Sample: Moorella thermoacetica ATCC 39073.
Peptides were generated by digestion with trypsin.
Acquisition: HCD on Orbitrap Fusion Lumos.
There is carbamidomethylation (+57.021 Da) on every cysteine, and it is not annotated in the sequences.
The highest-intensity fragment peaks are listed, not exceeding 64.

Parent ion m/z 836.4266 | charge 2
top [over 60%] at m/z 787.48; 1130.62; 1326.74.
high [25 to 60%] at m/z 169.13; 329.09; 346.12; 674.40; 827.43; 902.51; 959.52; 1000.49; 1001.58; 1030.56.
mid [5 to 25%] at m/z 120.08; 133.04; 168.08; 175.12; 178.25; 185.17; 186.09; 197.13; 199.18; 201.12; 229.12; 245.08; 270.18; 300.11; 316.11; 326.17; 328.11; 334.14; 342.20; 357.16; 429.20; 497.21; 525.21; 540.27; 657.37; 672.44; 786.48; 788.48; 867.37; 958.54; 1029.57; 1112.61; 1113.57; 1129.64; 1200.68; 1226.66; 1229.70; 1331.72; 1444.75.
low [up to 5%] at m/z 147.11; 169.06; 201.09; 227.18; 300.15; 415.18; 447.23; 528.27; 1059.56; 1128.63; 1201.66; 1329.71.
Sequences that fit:
1) QGCPVEVDIPAFIAR (prob. 0.90)
Calculated monoisotopic mass: 1670.8450 Da
Intensity explained: 64%
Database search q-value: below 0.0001
Precursor neutral mass: 1670.839 Da
Ions assigned:
ion	m/z
imm. F	120.08
imm. C(cam)	133.04
b_2-H2O	168.08
b_2-NH3	169.06
internal PV-CO	169.13
y_1	175.12
b_2	186.09
internal PV	197.13
internal VE-CO	201.12
internal VE	229.12
internal PVE	326.17
b_3-H2O	328.11
b_3-NH3	329.09
b_3	346.12
internal CPV	357.16
b_5-NH3	525.21
internal PVEVD	540.27
y_6-NH3	657.37
y_6	674.40
y_7	787.48
precursor-H2O++	827.43
b_8-H2O	867.37
y_8	902.51
y_9	1001.58
y_10-H2O	1112.61
y_10	1130.62
y_11	1229.70
y_12	1326.74
Probable co-eluting peptide: ILDEAVAGDNIGTLLR [z=2] - b_2 227.18, b_3 342.20, y_6 672.44, y_7 786.48, y_9 958.54, y_10 1029.57